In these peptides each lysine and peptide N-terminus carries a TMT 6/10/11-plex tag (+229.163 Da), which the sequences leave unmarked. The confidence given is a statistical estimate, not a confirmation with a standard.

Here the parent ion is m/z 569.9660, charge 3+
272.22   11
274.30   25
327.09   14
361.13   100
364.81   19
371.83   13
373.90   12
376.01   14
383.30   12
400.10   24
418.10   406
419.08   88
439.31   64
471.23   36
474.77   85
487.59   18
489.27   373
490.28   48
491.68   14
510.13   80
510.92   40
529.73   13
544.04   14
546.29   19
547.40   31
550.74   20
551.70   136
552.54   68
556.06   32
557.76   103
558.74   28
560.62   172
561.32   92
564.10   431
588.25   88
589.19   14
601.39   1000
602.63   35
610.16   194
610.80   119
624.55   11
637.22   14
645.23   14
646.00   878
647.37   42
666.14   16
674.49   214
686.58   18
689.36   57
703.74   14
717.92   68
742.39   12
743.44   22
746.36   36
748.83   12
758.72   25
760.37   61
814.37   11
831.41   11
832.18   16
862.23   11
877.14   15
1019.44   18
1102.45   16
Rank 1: SATEQMAATVAGSVR - very high, 99%
Mods: only the fixed ones
Theoretical neutral mass: 1706.8824 Da
Explained intensity: 79%
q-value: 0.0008
Peptide ends: one end was not made by the enzyme
Residues the ladder does not order: S1-Q5, M6-A7, V10-A11, V14-R15
Fragment matches: 601.39 [b10-H2O++ or y12-H2O++] | 646.00 [b11++] | 564.10 [parent-H2O+++] | 418.10 [y4] | 489.27 [y5 or b3] | 674.49 [b12++] | 610.16 [y12++ or b10++] | 560.62 [b9++] | 551.70 [b9-H2O++] | 361.13 [y3] | 419.08 [y4 iso1] | 588.25 [y6] | 474.77 [b7++] | 510.13 [b8++] | 717.92 [b13++] | 760.37 [y8] | 689.36 [y7] | 746.36 [b5] | 400.10 [y4-H2O] | 743.44 [y8-NH3] | 589.19 [y6 iso1]

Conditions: In terms of species, the sample is from Homo sapiens. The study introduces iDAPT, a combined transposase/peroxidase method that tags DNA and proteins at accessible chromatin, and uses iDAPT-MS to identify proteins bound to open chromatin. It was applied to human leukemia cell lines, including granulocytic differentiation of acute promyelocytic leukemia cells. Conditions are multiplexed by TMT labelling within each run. Experimental condition: material: nuclear lysate; extract: streptavidin enrichment of biotin-tagged chromatin proteins. Enzymatic digestion was performed using trypsin. Setup: LTQ Orbitrap, CID. Fragment masses are of low resolution, good to about 0.5 m/z.